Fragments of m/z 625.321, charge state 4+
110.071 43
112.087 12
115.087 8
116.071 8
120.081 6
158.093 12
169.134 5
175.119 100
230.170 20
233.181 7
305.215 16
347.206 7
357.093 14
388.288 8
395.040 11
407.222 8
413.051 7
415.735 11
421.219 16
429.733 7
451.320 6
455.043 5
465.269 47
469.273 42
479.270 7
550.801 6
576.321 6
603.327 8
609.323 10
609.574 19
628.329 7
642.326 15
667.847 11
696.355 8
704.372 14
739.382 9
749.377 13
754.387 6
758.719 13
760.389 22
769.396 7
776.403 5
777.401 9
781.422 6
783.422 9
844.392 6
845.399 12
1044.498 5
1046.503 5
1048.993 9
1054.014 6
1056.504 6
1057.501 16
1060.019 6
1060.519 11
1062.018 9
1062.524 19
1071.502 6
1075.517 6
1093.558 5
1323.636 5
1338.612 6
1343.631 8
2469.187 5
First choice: [TMTpro]-MREHVM[Oxidation]NEVDTNK[TMTpro]DR, 0.90
Modified residues: a TMTpro tag on the N-terminus, oxidation on M6 and a TMTpro tag on K13
Calculated monoisotopic mass: 2497.2663 Da
Explained intensity: 39%
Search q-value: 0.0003
From protein: Nucleobindin-2 (NUCB2, P80303)
Residues: 297-311
Organism: Homo sapiens
Measured neutral mass: 2497.255 Da
Stretches of unproven order: M1-H4, M6-E8, V9-D10, T11-D14
Peak assignments:
175.119  y1
110.071  Imm-H
469.273  y5²⁺
609.574  precursor-CH4SO⁴⁺ isotope
421.219  b4-NH3²⁺
305.215  tag ion
704.372  b3-NH3
158.093  y1-NH3
112.087  Imm-R-NH3
609.323  precursor-CH4SO⁴⁺
429.733  b4²⁺
479.270  b5²⁺
576.321  y7²⁺

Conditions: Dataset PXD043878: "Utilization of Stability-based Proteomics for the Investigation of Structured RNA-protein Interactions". Source organism: Homo sapiens. Sample conditions: strain: LNCaP; material: nuclear lysate. Peptides were generated by digestion with trypsin. Mass spectrometer Orbitrap Exploris 480, fragmentation HCD.